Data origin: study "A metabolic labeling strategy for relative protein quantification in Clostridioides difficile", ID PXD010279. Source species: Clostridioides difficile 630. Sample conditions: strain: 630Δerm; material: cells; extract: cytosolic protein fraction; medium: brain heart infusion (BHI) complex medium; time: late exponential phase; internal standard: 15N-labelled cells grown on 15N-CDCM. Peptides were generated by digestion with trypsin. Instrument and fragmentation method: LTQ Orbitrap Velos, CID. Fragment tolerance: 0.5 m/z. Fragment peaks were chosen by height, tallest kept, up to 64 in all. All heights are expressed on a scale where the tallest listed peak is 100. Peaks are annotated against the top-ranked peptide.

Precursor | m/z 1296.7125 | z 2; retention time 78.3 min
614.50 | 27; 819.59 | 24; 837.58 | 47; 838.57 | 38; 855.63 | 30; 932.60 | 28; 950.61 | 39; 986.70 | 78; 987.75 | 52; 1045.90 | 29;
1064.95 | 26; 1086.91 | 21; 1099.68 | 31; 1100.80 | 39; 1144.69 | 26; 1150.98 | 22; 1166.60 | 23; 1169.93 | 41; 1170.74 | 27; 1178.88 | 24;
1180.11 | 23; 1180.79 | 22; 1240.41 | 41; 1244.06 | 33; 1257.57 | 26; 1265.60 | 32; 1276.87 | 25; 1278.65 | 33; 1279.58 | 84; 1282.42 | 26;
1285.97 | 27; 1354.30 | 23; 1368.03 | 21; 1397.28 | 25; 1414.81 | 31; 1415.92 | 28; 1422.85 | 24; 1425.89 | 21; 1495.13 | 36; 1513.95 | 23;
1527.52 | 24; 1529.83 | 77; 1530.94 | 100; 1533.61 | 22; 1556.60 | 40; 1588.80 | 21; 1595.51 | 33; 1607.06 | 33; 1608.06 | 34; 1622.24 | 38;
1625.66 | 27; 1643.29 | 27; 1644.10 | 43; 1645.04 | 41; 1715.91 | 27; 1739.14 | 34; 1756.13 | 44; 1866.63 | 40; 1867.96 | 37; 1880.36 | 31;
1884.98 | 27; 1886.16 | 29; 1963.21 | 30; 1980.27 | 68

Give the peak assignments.
614.50: y5, 855.63: y7 +QI, 986.70: y8 +M, 1099.68: y9 +L, 1170.74: y10 +A, 1414.81: y12 +ED, 1529.83: y13 +D, 1756.13: y15 +LL, 1884.98: y16 +E, 1240.41: y22 2+, 837.58: b8, 950.61: b9 +L, 1178.88: b11 +LD, 1422.85: b13 +ED, 1607.06: b15 +AL, 819.59: b8-H2O, 932.60: b9-H2O, 987.75: y8 iso1, 1415.92: y12 iso1, 1608.06: b15 iso1, 1886.16: y16 iso1

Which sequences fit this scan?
{"IPVLATLELLDEDALMQILQEPK": "99%"}

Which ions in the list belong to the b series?
b8, b9, b11, b13 and b15.

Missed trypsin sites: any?
Zero missed sites.

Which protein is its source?
ATP-dependent Clp protease ATP-binding subunit ClpX (clpX, Q180E8), residues 303 to 325.